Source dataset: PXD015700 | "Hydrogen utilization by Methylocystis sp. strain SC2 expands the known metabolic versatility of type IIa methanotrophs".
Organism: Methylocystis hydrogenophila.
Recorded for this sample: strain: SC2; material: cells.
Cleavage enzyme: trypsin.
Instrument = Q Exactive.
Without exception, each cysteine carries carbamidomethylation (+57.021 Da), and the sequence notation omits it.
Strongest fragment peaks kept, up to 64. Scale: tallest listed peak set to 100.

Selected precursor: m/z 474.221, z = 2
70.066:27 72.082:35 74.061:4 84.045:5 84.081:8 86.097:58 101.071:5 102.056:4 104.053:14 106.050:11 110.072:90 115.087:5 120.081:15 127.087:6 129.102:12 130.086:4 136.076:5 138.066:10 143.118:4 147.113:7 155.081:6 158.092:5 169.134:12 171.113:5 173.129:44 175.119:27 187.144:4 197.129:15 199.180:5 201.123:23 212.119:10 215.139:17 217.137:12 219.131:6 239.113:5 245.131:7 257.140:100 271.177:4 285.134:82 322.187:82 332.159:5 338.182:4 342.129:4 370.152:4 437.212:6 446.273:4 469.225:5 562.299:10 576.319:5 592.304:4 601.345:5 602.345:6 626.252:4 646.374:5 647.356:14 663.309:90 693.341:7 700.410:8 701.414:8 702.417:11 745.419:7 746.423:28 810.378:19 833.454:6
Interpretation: HFPEDFR (very likely, 95%)
Chemical formula: C44H58N12O12; Monoisotopic mass: 946.4297 Da; Matched intensity: 53%; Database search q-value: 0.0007; Neutral mass: 946.427 Da; Residues whose order the peaks leave open: P3-E4
Explained peaks: 175.12 y1 +R; 322.19 y2 +F; 437.21 y3 +D; 663.31 y5 +PE; 332.16 y5++; 810.38 y6 +F; 285.13 b2 +HF; 626.25 b5 +PED; 158.09 y1-NH3; 257.14 a2; 245.13 internal FP; 342.13 internal PED; 70.07 imm(P); 84.05 imm(E-H2O); 102.06 imm(E); 110.07 imm(H); 120.08 imm(F)